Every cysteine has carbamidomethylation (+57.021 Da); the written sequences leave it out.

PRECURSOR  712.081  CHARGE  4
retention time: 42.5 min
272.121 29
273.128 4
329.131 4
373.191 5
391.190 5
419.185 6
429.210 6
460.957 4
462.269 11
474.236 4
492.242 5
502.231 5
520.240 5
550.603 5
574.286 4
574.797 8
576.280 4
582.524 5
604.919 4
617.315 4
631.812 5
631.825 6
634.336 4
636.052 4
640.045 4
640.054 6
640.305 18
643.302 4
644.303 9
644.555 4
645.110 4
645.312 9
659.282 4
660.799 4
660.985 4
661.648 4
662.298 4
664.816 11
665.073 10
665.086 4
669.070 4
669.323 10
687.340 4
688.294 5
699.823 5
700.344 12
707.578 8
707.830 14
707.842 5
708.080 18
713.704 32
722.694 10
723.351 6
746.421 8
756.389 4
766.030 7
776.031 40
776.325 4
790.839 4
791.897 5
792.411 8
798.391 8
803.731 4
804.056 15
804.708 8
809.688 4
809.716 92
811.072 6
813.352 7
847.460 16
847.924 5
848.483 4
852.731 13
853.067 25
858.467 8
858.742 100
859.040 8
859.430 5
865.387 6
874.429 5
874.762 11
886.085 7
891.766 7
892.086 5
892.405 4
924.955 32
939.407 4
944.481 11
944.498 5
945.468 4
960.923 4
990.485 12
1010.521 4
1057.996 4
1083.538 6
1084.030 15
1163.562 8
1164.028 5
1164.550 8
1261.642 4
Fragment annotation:
m/z 462.269: y4
m/z 746.421: y6 +QK(fo)
m/z 847.460: y7 +T
m/z 1010.521: y8 +Y
m/z 574.286: y9(2+) +H
m/z 1261.642: y10 +N
m/z 756.389: y12(2+) +LH
m/z 791.897: y13(2+) +A
m/z 924.955: y15(2+) +HE
m/z 990.485: y16(2+) +M
m/z 1083.538: y18(2+) +SV
m/z 722.694: y18(3+)
m/z 1163.562: y19(2+) +C
m/z 776.031: y19(3+)
m/z 809.716: y20(3+) +T
m/z 858.742: y21(3+) +F
m/z 644.303: y21(4+)
m/z 891.766: y22(3+) +V
m/z 669.070: y22(4+)
m/z 272.121: b3 +GDV
m/z 419.185: b4 +F
m/z 520.240: b5 +T
m/z 847.924: y14-NH3(2+)
m/z 502.231: b5-H2O
m/z 707.578: precursor-H2O(4+)
m/z 707.830: precursor-NH3(4+)
m/z 644.555: y21(4+) 13C
m/z 669.323: y22(4+) 13C
m/z 708.080: precursor-NH3(4+) 13C
m/z 1084.030: y18(2+) 13C
Best match: GDVFTCSVMHEALHNHYTQK(fo)SISR, 0.80
Measured neutral mass: 2844.295 Da

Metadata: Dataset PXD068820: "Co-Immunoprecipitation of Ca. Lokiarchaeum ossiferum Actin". The biological source of the sample is Candidatus Lokiarchaeum ossiferum. Experimental condition: material: formaldehyde-crosslinked cell lysate; treatment: anti-Lokiactin antibody pull-down; extract: immunoprecipitation, on-bead digest. Digestion: trypsin. Spectrometer: timsTOF HT.